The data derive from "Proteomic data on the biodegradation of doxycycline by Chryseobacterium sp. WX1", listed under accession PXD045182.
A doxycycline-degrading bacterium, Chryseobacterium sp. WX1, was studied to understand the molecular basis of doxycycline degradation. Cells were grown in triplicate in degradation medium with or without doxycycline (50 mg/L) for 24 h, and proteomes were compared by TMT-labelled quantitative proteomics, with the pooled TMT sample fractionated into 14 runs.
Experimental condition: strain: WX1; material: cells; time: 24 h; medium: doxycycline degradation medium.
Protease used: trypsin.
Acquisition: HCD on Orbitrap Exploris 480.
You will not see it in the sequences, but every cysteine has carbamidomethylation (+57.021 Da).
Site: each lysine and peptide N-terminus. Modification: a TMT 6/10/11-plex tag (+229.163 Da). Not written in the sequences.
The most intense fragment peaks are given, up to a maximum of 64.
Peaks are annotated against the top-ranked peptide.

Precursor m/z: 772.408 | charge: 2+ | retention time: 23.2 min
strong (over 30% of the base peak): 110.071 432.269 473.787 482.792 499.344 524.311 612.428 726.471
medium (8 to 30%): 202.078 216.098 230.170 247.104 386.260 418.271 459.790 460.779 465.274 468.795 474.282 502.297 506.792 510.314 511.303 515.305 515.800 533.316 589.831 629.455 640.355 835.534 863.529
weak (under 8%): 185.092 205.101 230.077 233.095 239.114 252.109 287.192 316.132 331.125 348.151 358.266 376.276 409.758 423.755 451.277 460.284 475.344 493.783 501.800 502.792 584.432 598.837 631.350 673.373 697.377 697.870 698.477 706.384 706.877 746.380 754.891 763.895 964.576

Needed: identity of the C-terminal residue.
N, asparagine.

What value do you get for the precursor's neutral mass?
Subtract 1.00728 from the m/z and multiply the result by 2: 1542.801 Da.

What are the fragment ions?
247.104 y2 +NN
348.151 y3 +T
287.192 b1 +G
386.260 b2 +V
499.344 b3 +L
612.428 b4 +I
726.471 b5 +N
863.529 b6 +H
432.269 b6^2
964.576 b7 +T
482.792 b7^2
533.316 b8^2 +T
598.837 b9^2 +M
706.384 b11^2 +TN
230.077 y2-17
331.125 y3-17
423.755 b6-17^2
473.787 b7-18^2
474.282 b7-17^2
524.311 b8-18^2
589.831 b9-18^2
640.355 b10-18^2
697.377 b11-18^2
697.870 b11-17^2
358.266 a2
584.432 a4
698.477 a5
835.534 a6
763.895 precursor-17^2
205.101 internal TM-28
216.098 internal TN
233.095 internal TM
239.114 internal HT
252.109 internal NH
110.071 H immonium
230.170 cleaved tag

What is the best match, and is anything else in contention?
GVLINHTTMTNN [0.99]

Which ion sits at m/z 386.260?
m/z 386.260 is due to b2, that is, the first 2 residues (GV), charge 1+.

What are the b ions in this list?
b1, b2, b3, b4, b5, b6, b7, b8, b9 and b11.